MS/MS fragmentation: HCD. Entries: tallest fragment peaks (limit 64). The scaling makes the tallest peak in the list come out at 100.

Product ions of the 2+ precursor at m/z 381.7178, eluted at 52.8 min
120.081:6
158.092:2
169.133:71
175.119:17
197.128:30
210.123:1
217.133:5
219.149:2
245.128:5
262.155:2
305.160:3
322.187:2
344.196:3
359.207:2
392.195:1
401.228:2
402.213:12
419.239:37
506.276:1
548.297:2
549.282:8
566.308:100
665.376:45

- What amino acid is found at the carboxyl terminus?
  R, that is, arginine.

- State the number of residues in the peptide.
  Its length is 6 residues.

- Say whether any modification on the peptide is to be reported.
  No reportable modification.

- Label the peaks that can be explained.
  {"y1 +R": 175.119, "y2 +F": 322.187, "y3 +P": 419.239, "y4 +F": 566.308, "y5 +V": 665.376, "b2 +PV": 197.128, "b3 +F": 344.196, "y1-NH3": 158.092, "y2-NH3": 305.160, "y3-H2O": 401.228, "y3-NH3": 402.213, "y4-H2O": 548.297, "y4-NH3": 549.282, "a2": 169.133, "internal FP-CO": 217.133, "internal FP": 245.128, "internal FPF": 392.195, "imm. F": 120.081}

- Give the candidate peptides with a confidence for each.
  PVFPFR (almost certain)

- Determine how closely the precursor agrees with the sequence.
  Using the theoretical m/z of 381.7185, one obtains an error of -1.8 ppm.

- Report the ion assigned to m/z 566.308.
  m/z: 566.308 | Ion: y4 | Description: the last 4 residues (FPFR), charge 1+

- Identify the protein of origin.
  Pre-mRNA-splicing factor ATP-dependent RNA helicase DHX16 (DHX16, O60231), residues 400 to 405.

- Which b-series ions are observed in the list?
  b2 and b3.